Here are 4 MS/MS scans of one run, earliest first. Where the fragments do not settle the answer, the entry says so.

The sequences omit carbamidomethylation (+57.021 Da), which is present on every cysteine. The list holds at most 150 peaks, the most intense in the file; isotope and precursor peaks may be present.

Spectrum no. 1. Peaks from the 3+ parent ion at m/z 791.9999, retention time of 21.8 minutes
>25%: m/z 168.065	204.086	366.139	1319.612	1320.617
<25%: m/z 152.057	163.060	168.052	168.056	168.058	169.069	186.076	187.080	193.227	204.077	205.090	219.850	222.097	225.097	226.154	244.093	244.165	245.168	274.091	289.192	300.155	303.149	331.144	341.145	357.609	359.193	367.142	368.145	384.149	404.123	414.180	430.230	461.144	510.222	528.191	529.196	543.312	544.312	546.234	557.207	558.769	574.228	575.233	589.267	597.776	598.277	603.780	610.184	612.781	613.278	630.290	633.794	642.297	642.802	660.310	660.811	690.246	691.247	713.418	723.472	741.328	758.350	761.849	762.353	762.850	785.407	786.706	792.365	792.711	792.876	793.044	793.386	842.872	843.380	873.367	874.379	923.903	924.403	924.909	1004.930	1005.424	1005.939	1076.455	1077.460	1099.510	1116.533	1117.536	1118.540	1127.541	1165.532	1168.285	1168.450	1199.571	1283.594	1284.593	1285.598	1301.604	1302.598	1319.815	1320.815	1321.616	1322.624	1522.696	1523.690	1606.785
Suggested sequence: N[Glycan:HexNAc3Hex4]ECGILADPK - 90%
Explained intensity: 81% | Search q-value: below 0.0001
Peaks accounted for:
ion	m/z
HexNAc	204.086
HexHexNAc	366.139
HexNAc-2H2O	168.065
Y1	1319.612
Y1 iso1	1320.617
HexNAc-H2O	186.076
Hex2HexNAc	528.191
y2	244.165
Y0	1116.533
Y1 iso2	1321.616
HexNAc iso1	205.090
HexHexNAc iso1	367.142
Y0 iso1	1117.536
Y2^2	761.849
Y1^2	660.310
HexNAc-2H2O iso1	169.069
Y3^2	842.872
Y1^2 iso1	660.811
Y2^2 iso1	762.353
Y4^2 iso1	924.403
Y3^2 iso1	843.380
Y1 iso3	1322.624
Hex2HexNAc iso1	529.196
y5	543.312
b5	574.228
Y5^2	1004.930
Y4^2	923.903
int(CGI)	331.144
b4	461.144
Y2^2 iso2	762.850
HexNAc-H2O iso1	187.080
y7	713.418
Y0 iso2	1118.540
HexHexNAc iso2	368.145
a5	546.234
Y0^2	558.769
b2	244.093
Y2	1522.696
y2 iso1	245.168
y2-H2O	226.154
b5 iso1	575.233
y3	359.193
y4	430.230
b7-NH3	741.328
Y4^2 iso2	924.909
b7	758.350
b3	404.123
y5 iso1	544.312
Y2 iso1	1523.690
Y5^2 iso1	1005.424
int(LAD)	300.155

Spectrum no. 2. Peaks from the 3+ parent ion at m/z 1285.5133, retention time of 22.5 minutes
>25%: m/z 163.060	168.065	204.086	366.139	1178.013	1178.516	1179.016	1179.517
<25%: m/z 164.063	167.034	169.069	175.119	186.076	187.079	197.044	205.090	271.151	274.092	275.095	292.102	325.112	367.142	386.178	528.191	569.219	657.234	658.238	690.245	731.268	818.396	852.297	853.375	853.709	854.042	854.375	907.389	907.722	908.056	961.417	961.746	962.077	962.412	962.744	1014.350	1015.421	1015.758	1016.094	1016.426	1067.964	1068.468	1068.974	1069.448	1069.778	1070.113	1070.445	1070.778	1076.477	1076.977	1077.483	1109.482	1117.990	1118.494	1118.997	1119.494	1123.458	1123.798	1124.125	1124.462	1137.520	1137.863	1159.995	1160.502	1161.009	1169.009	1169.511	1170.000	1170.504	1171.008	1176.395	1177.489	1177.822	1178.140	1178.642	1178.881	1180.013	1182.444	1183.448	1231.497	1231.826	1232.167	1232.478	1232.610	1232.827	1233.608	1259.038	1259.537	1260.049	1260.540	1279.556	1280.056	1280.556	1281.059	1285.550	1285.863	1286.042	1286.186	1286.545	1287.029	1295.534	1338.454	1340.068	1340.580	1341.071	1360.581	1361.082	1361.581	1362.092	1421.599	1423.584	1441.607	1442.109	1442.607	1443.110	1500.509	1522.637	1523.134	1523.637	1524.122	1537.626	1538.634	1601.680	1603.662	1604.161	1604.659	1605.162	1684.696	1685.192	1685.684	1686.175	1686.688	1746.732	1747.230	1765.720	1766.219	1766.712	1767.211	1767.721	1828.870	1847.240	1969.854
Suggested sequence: RNDAGSYECEIQNPASANR plus an N-glycan near 1703 Da; its composition is open - 90%
Peaks accounted for:
ion	m/z
Y1^2 iso1	1178.516
HexNAc	204.086
Y1^2	1178.013
Y1^2 iso2	1179.016
HexHexNAc	366.139
HexNAc-2H2O	168.065
Y1^2 iso3	1179.517
HexNAc-H2O	186.076
Y2^2 iso1	1280.056
Y2^2	1279.556
Y3^2 iso1	1361.082
Y2^2 iso2	1280.556
Y4^2 iso1	1442.109
Y5^2 iso1	1523.134
Hex2HexNAc	528.191
HexHexNAc iso1	367.142
HexNAc iso1	205.090
Y3^2 iso2	1361.581
Y3^2	1360.581
b3	386.178
Y5^2 iso2	1523.637
Y5^3 iso1	1015.758
Y4^2	1441.607
Y0^2 iso1	1076.977
Y3^3 iso1	907.722
Y5^2	1522.637
Y5^3 iso2	1016.094
Y4^2 iso2	1442.607
Y2^2 iso3	1281.059
Y4^3 iso2	962.077
Y0^2 iso2	1077.483
Y0^2	1076.477
Y3^3 iso2	908.056
Y4^3 iso1	961.746
y1	175.119
HexNAc-2H2O iso1	169.069
Y4^2 iso3	1443.110
Y3^3	907.389
Y3^2 iso3	1362.092
Y4^3	961.417
b13	1537.626
Y4^3 iso3	962.412
Y5^3 iso3	1016.426
HexNAc-H2O iso1	187.079
b10	1182.444
Y5^3	1015.421
b10 iso1	1183.448
b12	1423.584
b13 iso1	1538.634
b15^2	853.375
b11	1295.534
b2	271.151

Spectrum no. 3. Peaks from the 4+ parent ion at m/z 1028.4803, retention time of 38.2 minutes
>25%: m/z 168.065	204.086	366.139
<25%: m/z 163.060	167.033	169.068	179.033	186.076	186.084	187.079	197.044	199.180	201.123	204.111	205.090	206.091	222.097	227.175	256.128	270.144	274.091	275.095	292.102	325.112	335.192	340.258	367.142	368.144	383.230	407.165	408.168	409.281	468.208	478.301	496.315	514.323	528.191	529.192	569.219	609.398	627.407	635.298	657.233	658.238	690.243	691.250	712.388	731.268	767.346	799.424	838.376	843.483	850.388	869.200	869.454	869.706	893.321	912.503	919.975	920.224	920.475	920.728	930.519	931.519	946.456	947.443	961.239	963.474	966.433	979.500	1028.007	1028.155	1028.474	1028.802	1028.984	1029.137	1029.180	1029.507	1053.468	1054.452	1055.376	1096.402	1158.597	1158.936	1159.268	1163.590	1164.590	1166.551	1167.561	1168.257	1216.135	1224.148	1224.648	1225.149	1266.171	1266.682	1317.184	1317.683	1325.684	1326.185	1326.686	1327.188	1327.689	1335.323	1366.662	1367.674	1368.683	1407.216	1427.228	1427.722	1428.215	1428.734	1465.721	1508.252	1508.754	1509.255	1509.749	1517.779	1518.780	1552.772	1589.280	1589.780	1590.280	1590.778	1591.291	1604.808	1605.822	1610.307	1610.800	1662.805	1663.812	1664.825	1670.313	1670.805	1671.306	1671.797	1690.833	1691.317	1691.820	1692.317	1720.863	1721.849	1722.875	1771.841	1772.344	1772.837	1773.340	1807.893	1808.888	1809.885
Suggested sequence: no reliable match

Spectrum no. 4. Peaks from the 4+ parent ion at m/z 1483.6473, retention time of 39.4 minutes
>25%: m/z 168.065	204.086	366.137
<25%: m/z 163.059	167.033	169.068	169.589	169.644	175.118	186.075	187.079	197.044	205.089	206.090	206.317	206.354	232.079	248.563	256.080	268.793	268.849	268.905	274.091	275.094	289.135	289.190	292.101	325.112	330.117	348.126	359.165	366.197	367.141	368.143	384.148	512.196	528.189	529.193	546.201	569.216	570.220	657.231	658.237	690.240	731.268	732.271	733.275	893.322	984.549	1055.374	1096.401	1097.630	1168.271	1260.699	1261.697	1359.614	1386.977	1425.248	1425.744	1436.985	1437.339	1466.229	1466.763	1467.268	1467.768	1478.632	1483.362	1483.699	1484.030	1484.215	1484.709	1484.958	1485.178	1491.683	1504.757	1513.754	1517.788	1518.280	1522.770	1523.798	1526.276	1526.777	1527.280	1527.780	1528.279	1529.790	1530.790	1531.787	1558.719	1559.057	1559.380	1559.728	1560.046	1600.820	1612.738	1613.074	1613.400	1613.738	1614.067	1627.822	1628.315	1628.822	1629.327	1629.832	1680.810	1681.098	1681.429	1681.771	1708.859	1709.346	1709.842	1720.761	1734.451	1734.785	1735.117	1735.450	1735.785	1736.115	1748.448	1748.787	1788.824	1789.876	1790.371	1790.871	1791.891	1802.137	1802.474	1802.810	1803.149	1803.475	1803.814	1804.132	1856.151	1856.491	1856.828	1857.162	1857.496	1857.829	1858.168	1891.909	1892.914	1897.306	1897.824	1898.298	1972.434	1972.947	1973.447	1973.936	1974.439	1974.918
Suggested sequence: not identified

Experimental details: Proteolytic enzyme: trypsin. Fragment ions were generated by HCD.